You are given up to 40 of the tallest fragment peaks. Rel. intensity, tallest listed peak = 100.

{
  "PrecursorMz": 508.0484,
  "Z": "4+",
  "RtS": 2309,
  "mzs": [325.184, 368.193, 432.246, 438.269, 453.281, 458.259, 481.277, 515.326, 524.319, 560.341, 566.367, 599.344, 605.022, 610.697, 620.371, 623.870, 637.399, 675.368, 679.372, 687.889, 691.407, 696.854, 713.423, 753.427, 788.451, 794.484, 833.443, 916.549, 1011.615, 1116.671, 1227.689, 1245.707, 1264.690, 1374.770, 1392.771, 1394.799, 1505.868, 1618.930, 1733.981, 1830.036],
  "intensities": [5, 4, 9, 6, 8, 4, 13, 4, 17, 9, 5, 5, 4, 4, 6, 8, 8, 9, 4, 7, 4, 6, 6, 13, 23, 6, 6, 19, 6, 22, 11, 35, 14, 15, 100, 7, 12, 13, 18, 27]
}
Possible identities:
1) AKPNLIFESIKIDKVEGK [99%]
Formula: C93H157N23O27 | Matched intensity: 77% | Backbone bonds with an ion: 12 of 17 | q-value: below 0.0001 | Neutral mass: 2028.164 Da | Order taken from the database: A1-K2, P3-N4, V15-K18
Assignments: [(432.25, "y4"), (560.34, "y5"), (675.37, "y6"), (788.45, "y7"), (916.55, "y8"), (515.33, "y9 2+"), (1116.67, "y10"), (1245.71, "y11"), (1392.77, "y12"), (1505.87, "y13"), (753.43, "y13 2+"), (1618.93, "y14"), (1830.04, "y16"), (524.32, "b5"), (637.40, "b6"), (1011.62, "y9-H2O"), (1227.69, "y11-H2O"), (1374.77, "y12-H2O"), (687.89, "y12-H2O 2+"), (620.37, "b6-NH3"), (325.18, "internal-PNL"), (438.27, "internal-PNLI"), (453.28, "internal-KPNL"), (458.26, "internal-ESIK")]

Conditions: The sample comes from Chryseobacterium nematophagum. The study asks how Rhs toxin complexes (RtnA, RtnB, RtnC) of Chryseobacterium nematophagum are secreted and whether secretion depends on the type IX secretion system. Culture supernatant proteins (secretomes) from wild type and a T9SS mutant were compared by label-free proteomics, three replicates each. Sample details: material: culture supernatant (secreted proteins); genotype: wild type; time: overnight culture; extract: TCA precipitation. The digesting enzyme was trypsin. Mass spectrometer used: timsTOF HT.